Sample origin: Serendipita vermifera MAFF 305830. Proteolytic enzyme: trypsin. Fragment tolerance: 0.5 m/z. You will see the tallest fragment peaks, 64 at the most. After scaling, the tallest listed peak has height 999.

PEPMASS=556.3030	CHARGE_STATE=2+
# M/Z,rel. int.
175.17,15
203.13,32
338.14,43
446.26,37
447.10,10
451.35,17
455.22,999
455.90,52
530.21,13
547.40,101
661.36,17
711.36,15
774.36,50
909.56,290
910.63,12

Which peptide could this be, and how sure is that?
  AMPTFILYR (confidence 0.99)

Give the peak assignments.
{"455.22": "y7++", "909.56": "y7", "774.36": "b7", "338.14": "y2", "446.26": "y7-H2O++", "203.13": "b2", "451.35": "y3", "661.36": "b6", "910.63": "y7 iso1"}

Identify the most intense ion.
The peak at m/z 455.22 comes from y7++, that is, the last 7 residues (PTFILYR), charge 2+.

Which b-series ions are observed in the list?
b2, b6 and b7.